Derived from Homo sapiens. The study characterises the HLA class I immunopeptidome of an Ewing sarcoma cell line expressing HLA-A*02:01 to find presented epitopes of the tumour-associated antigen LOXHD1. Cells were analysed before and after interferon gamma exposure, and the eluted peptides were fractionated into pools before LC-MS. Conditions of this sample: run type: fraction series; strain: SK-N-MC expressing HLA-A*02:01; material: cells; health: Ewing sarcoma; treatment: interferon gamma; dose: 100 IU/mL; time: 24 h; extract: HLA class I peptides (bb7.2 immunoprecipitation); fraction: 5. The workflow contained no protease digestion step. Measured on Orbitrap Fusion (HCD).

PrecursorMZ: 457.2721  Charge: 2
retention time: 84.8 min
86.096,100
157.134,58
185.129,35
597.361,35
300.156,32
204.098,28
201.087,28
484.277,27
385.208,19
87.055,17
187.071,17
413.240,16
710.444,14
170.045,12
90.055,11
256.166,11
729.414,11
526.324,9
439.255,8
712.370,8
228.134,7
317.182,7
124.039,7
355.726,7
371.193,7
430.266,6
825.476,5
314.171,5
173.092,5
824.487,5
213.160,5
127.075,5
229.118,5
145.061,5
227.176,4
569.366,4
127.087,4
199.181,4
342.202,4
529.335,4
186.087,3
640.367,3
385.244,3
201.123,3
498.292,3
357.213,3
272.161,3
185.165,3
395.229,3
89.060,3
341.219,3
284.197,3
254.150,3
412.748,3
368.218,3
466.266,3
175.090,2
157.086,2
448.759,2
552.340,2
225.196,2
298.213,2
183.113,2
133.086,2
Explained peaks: L/I immonium = 86.096; N immonium = 87.055; y1 = 90.055; a2 = 157.134; int(AE-CO) = 173.092; b2 = 185.129; int(VL-CO) = 185.165; y2-H2O = 186.087; y2-NH3 = 187.071; int(LL-CO) = 199.181; int(AE) = 201.087; int(EV-CO) = 201.123; y2 = 204.098; int(VL) = 213.160; int(LL) = 227.176; int(LN) = 228.134; int(EV) = 229.118; b3 = 256.166; y3-NH3 = 300.156; int(IAE) = 314.171; y3 = 317.182; int(LLN) = 341.219; int(EVL) = 342.202; a4 = 357.213; b4 = 385.208; y4-NH3 = 413.240; y4 = 430.266; parent-NH3 2+ = 448.759; b5-H2O = 466.266; b5 = 484.277; y5 = 529.335; a6 = 569.366; b6 = 597.361; y6-H2O = 640.367; b7 = 710.444; y7 = 729.414; b8 = 824.487; y8-NH3 = 825.476
Possible identities:
- AIAEVLLNA (confidence 0.99)
Bonds covered: 7 of 8 | Precursor neutral mass: 912.530 Da | Stretches of unproven order: A1-I2